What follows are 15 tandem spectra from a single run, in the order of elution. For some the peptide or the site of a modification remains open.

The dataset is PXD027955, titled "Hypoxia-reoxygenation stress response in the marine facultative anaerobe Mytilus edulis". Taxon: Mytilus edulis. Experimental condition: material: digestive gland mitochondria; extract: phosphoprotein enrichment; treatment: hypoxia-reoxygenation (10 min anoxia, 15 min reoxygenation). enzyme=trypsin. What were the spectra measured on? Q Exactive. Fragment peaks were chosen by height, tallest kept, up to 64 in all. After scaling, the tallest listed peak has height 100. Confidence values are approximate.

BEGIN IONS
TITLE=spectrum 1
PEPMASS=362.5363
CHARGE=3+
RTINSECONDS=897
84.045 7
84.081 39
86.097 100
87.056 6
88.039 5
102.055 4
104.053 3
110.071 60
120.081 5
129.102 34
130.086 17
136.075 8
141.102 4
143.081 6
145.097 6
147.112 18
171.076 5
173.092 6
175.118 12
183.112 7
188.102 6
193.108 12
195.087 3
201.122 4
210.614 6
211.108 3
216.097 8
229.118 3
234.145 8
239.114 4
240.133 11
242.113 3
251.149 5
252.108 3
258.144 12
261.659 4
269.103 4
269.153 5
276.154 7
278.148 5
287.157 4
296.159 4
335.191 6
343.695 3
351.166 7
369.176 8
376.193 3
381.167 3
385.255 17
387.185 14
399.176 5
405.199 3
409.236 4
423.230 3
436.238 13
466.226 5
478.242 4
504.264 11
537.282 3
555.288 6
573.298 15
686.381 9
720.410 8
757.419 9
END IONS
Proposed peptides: not identified

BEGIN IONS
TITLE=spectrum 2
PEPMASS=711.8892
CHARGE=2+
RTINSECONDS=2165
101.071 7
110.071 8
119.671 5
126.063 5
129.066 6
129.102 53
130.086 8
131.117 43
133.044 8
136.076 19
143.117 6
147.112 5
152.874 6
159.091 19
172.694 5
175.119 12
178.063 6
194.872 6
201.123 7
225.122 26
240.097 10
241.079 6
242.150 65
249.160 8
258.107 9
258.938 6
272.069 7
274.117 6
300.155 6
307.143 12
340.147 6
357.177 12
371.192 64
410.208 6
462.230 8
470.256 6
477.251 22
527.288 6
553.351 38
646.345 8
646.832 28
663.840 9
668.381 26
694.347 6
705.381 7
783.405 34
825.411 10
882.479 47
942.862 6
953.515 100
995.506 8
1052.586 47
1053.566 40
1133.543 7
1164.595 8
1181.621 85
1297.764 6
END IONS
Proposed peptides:
1. IQEVAVDDVHR[Methyl]K: 0.80
2. IQEVAVDD[Methyl]VHRK: 0.05
The doubt is over which residue is modified.
Annotation, taking the likeliest candidate:
immonium Q 101.071
immonium H 110.071
y1-H2O 129.102
y1-NH3 130.086
y1 147.112
b2-NH3 225.122
internal-QE-H2O 240.097
b2 242.150
internal-QE 258.107
internal-EVA 300.155
internal-QEV 357.177
b3 371.192
b4 470.256
y4 553.351
y11-H2O^2 646.345
y11-NH3^2 646.832
y5 668.381
y6 783.405
y7 882.479
y8 953.515
y9 1052.586
y10-NH3 1164.595
y10 1181.621

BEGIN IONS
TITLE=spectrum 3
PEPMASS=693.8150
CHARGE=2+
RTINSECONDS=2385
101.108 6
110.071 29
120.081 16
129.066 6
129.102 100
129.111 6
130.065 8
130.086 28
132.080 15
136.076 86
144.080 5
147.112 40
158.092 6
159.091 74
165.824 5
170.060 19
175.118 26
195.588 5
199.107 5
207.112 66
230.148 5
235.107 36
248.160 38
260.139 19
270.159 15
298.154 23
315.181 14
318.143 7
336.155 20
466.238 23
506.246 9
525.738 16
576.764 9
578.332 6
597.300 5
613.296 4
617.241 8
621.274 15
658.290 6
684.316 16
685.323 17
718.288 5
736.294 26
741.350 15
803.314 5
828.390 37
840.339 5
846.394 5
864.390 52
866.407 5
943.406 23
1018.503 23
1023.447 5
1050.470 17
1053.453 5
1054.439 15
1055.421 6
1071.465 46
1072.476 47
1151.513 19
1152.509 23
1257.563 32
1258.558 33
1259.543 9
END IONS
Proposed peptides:
1. AYTWKDDEETK via the M+1 peak: 0.99
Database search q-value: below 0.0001 | Taxon: Mytilus edulis | Residues the ladder does not order: A1-Y2
Annotation:
immonium K 101.108
y1-H2O 129.102
y1-NH3 130.086
immonium Y 136.076
y1 147.112
immonium W 159.091
a2 207.112
y2-H2O 230.148
b2 235.107
y2 248.160
internal-WK 315.181
b3-H2O 318.143
b3 336.155
y4 506.246
y8^2 525.738
y5 621.274
precursor-H2O^2 684.316
y6-H2O 718.288
y6 736.294
y7-H2O 846.394
y7 864.390
y8 1050.470
y9 1151.513
y9 iso1 1152.509

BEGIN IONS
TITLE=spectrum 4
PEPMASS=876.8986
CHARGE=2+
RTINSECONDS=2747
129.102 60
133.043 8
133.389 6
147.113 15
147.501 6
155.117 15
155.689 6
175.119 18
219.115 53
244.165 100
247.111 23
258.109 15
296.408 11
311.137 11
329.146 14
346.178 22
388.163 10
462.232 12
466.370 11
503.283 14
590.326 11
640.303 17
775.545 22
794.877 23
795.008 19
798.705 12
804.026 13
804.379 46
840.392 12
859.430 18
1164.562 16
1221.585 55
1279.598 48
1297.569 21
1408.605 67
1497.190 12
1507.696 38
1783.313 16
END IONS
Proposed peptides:
1. EQAFDKNDPYANDPK via the M+1 peak: 0.85
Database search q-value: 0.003 | Residues the ladder does not order: E1-Q2, F4-D8, P9-D13
Annotation:
y1-H2O 129.102
y1 147.113
y2 244.165
b2 258.109
b3-H2O 311.137
b3 329.146
internal-AFDK 462.232
y7 804.379

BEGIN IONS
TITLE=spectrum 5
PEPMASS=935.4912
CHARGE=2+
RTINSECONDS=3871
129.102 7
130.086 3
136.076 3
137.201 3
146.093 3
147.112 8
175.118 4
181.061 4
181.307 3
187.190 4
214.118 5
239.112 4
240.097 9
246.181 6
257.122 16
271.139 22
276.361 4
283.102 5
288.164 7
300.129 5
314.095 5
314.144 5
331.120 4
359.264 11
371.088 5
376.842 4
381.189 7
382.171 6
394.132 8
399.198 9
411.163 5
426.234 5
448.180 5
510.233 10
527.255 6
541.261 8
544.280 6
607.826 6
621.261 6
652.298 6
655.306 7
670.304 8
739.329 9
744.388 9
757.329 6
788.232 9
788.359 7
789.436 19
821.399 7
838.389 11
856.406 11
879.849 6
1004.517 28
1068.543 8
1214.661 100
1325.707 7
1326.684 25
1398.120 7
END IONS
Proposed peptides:
1. VNGQQQPLSQDESVIVK via the M+1 peak: 0.99
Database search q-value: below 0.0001 | Taxon: Mytilus edulis | Residues the ladder does not order: V1-N2, P7-L8, S9-Q10, D11-V14
Annotation:
y1-H2O 129.102
y1-NH3 130.086
y1 147.112
b2 214.118
y2 246.181
internal-QQ 257.122
b3 271.139
internal-NGQ 300.129
internal-GQQ 314.144
y3 359.264
b4-H2O 381.189
b4-NH3 382.171
b4 399.198
internal-QPLS 426.234
b5-NH3 510.233
b5 527.255
internal-PLSQD 541.261
y11^2 607.826
b6 655.306
internal-PLSQDE 670.304
y7 789.436
y9 1004.517
y11 1214.661
y12-NH3 1325.707

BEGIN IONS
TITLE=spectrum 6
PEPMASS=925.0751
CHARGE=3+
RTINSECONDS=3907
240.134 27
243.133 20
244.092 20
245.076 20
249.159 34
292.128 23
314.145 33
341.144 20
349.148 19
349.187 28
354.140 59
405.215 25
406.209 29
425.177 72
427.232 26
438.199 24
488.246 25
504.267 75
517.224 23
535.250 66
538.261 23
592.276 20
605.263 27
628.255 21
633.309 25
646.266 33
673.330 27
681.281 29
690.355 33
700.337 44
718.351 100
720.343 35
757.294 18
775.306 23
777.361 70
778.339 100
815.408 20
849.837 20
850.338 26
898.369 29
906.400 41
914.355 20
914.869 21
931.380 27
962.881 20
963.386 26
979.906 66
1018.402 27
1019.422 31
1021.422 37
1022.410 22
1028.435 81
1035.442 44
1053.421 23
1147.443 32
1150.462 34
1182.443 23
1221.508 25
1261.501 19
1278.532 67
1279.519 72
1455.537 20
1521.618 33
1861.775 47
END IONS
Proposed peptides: none found

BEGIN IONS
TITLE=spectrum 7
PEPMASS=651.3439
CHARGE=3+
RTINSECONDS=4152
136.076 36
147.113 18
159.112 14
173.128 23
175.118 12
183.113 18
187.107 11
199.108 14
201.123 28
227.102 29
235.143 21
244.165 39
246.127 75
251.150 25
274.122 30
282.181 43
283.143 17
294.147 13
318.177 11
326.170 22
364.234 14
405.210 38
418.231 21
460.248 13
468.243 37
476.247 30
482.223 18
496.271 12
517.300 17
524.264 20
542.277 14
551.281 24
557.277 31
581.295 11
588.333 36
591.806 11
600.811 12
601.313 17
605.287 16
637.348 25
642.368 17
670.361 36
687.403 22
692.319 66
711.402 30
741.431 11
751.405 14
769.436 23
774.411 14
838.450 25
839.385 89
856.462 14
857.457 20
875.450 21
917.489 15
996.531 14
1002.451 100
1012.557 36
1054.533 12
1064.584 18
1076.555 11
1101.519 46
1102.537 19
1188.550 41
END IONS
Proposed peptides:
1. C[Carbamidomethyl]IIHLHTPEVVAVSTM[Oxidation]K via the M+1 peak: 0.99
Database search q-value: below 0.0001 | Taxon: Mytilus edulis | Residues the ladder does not order: C1-I2, I3-H4, P8-E9, V11-A12, S14-T15
Annotation:
y1 147.113
a2 246.127
b2 274.122
y2 294.147
internal-PEV 326.170
internal-IIH 364.234
y4-CH4SO 418.231
y4 482.223
a4 496.271
y5-CH4SO 517.300
b4 524.264
b9-H2O^2 542.277
b9^2 551.281
y5 581.295
y6-CH4SO 588.333
b10-H2O^2 591.806
b10^2 600.811
b10^2 iso1 601.313
b5 637.348
y7-CH4SO 687.403
y7 751.405
b6 774.411
b7 875.450
y10 1076.555

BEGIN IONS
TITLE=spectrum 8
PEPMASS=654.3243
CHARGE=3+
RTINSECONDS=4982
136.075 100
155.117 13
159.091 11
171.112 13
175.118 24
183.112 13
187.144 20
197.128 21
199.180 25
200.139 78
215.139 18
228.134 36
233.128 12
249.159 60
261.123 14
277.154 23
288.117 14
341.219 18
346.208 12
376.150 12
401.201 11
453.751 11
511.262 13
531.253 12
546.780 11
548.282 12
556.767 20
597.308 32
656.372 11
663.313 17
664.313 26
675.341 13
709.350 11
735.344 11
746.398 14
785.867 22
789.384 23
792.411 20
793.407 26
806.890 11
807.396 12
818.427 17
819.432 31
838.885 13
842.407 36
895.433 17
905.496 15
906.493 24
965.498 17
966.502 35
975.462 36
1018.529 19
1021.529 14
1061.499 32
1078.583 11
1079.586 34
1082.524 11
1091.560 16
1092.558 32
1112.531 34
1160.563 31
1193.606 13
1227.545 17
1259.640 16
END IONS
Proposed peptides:
1. YLLTEIDHWNNEREK via the M+1 peak: 0.99
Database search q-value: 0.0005 | Taxon: Mytilus edulis | Residues the ladder does not order: Y1-L2, E5-I6, N11-K15
Annotation:
immonium Y 136.075
immonium W 159.091
a2 249.159
b2 277.154
y8^2 556.767
y5 675.341
y11^2 735.344
y12^2 785.867
y6 789.384
y13^2 842.407
y7 975.462
y8 1112.531
y9 1227.545

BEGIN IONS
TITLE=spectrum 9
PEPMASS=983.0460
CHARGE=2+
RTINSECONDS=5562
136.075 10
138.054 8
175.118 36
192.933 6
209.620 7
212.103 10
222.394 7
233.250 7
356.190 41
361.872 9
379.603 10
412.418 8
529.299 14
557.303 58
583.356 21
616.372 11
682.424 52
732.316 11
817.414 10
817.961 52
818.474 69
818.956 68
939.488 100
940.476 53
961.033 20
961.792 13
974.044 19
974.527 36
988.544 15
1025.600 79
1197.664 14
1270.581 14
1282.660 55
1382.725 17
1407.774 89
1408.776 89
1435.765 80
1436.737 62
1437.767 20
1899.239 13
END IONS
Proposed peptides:
1. LSEARPIGDLTEVPLPTR via the M+1 peak: 0.90
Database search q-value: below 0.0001 | Taxon: Mytilus edulis | Residues the ladder does not order: L1-E3, A4-R5, P6-D9, L10-E12, P14-T17
Annotation:
y1 175.118
y3-NH3 356.190
b5 557.303
y5 583.356
y6 682.424
y15^2 817.961
b9 939.488
y9 1025.600
b12 1282.660
y13 1407.774
y13 iso1 1408.776

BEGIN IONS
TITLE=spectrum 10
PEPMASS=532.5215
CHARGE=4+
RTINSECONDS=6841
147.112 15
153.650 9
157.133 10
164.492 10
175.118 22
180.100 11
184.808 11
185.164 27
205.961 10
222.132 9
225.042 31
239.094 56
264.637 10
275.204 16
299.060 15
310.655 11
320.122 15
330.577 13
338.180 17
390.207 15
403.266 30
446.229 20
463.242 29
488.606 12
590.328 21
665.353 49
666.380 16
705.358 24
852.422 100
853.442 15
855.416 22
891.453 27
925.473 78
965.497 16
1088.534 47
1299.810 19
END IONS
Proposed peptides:
1. IM[Oxidation]LSHLVDYFPEFDGAKK via the M+1 peak: 0.85
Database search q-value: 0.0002 | Taxon: Mytilus edulis | Residues the ladder does not order: I1-D8, P11-E12, F13-D14, G15-A16
Annotation:
y1 147.112
y2 275.204
internal-FDG 320.122
internal-LSH 338.180
y4 403.266
y8^2 446.229
b8^2 463.242
y6 665.353
y8 891.453
b8 925.473
b9 1088.534

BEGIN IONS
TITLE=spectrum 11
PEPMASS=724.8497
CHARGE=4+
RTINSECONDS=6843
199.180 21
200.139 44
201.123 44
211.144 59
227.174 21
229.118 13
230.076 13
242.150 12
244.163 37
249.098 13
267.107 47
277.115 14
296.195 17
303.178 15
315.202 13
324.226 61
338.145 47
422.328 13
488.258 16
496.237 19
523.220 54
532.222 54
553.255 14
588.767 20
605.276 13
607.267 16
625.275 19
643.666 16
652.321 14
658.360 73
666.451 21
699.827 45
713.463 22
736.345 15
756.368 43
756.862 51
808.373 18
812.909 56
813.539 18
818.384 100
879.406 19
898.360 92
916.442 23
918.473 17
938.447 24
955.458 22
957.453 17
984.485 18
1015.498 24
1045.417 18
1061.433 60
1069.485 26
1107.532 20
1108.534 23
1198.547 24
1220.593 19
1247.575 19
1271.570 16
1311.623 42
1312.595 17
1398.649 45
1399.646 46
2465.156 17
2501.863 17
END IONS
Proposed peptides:
1. EHAWTASDYPLILSIENHC[Carbamidomethyl]GLGQQR via the M+1 peak: 0.99
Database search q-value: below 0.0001 | Taxon: Mytilus edulis | Residues the ladder does not order: E1-H2, W4-T5, A6-D8, P10-L11, G20-L21, Q24-R25
Annotation:
internal-LI-CO 199.180
internal-LS 201.123
internal-PL 211.144
internal-LI 227.174
b2-H2O 249.098
b2 267.107
y2 303.178
internal-PLI 324.226
b3 338.145
y4 488.258
b5-H2O 607.267
b5 625.275
y6 658.360
y12^2 699.827
y13^2 756.368
y14^2 812.909
y7 818.384
b8 898.360
y8 955.458
b9 1061.433
y9 1069.485
y10 1198.547
b11 1271.570
y11 1311.623
y12 1398.649
y12 iso1 1399.646
b22 2465.156

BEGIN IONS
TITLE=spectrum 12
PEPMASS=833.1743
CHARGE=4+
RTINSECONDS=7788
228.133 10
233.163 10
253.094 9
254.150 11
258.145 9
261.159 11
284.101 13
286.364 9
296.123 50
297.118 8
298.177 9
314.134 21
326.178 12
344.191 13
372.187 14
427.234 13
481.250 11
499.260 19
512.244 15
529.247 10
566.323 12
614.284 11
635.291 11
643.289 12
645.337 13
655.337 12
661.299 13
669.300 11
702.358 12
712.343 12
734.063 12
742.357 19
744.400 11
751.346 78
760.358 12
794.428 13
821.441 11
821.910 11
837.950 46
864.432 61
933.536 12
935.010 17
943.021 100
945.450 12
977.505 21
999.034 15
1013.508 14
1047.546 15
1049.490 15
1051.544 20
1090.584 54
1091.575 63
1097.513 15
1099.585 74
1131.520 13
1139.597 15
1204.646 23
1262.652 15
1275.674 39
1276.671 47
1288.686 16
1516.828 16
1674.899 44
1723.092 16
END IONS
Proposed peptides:
1. GSGGLMSAVWNAPSEPISALQANLLLHDHSQK via the M+1 peak: 0.98
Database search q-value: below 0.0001 | Taxon: Mytilus edulis | Residues the ladder does not order: G1-L5, M6-A8, W10-A12, P13-E15, P16-I17, L20-Q21, H29-K32
Annotation:
internal-NL 228.133
internal-HD 253.094
y2-NH3 258.145
internal-PSE-H2O 296.123
internal-PIS 298.177
internal-PSE 314.134
y3-H2O 344.191
b5 372.187
y4-H2O 481.250
y4 499.260
y5 614.284
b8-H2O 643.289
b8 661.299
b9-H2O 742.357
y6 751.346
b9 760.358
y14^2 794.428
y15^2 837.950
y7 864.432
y17^2 943.021
y8 977.505
y18-NH3^2 999.034
y9 1090.584
y20^2 1099.585
b12 1131.520
y10 1204.646
y11 1275.674
y23-NH3^2 1276.671
y13 1516.828
y15 1674.899

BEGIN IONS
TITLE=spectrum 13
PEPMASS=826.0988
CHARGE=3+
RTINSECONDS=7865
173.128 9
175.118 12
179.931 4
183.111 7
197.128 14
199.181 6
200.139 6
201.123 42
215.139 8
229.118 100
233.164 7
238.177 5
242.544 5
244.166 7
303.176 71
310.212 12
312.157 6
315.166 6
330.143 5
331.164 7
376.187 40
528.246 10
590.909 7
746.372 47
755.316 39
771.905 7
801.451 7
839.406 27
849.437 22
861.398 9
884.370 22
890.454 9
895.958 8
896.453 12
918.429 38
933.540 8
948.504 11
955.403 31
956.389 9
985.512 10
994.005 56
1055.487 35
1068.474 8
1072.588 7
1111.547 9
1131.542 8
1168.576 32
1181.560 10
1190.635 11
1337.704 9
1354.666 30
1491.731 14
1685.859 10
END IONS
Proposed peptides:
1. VEFLPVLWHSVLHGDATGVDQR via the M+1 peak: 0.99
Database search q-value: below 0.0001 | Taxon: Mytilus edulis | Residues the ladder does not order: V1-E2, P5-V6, S10-V11, A16-D20
Annotation:
y1 175.118
internal-PV 197.128
a2 201.123
b2 229.118
y2 303.176
internal-LPV 310.212
b3 376.187
y10^2 528.246
y7 746.372
y15^2 839.406
y8 861.398
y16^2 895.958
y16^2 iso1 896.453
y9 918.429
y18-NH3^2 985.512
y18^2 994.005
y10 1055.487
y11 1168.576
b10-H2O 1190.635
y13 1354.666
y14 1491.731

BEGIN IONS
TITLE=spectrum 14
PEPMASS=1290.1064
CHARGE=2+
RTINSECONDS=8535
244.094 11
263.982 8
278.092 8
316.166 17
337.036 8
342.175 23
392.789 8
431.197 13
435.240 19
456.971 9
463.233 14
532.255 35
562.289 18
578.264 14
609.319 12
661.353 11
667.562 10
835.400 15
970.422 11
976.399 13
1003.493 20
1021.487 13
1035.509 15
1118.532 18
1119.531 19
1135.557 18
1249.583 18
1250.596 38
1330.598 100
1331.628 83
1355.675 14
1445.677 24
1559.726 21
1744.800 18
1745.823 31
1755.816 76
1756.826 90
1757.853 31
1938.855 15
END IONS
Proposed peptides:
1. N[Deamidated]GAVGQLGHWIDPDDLEEELNTR: 0.70
2. NGAVGQ[Deamidated]LGHWIDPDDLEEELNTR: 0.15
The doubt is over which residue is modified.
Taxon: Mytilus edulis
Annotation, taking the likeliest candidate:
b3 244.094
b9 835.400
y8 1003.493
b10 1021.487
y9 1118.532
y9 iso1 1119.531
b12 1249.583
y11 1330.598
y14 1744.800
y16 1938.855

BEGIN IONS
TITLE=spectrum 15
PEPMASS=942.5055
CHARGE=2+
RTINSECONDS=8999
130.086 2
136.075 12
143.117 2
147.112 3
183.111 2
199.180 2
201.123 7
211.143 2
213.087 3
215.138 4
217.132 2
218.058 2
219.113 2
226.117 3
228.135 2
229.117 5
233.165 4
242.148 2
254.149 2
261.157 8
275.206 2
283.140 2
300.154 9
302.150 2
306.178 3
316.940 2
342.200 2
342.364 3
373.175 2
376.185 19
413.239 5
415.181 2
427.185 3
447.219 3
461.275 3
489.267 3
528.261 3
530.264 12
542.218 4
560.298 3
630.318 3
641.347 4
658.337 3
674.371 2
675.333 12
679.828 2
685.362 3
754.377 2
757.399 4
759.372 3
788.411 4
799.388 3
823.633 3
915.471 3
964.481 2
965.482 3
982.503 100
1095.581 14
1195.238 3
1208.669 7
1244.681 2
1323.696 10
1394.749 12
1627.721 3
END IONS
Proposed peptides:
1. FLDIADLIPQLNPGGSGR via the M+1 peak: 0.99
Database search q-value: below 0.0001 | Residues the ladder does not order: F1-L2, P9-Q10, L11-N12, P13-R18
Annotation:
internal-LD-CO 201.123
internal-IP 211.143
internal-PQ 226.117
internal-LN 228.135
internal-LD 229.117
a2 233.165
internal-QL 242.148
b2 261.157
internal-DIA 300.154
y3-NH3 302.150
internal-LDI 342.200
b3 376.185
internal-LDIA 413.239
internal-DIAD 415.181
a4 461.275
b4 489.267
y6 530.264
b5 560.298
b6 675.333
y8 757.399
b7 788.411
y10-H2O 964.481
y10-NH3 965.482
y10 982.503
y11 1095.581
y12 1208.669
y13 1323.696
y14 1394.749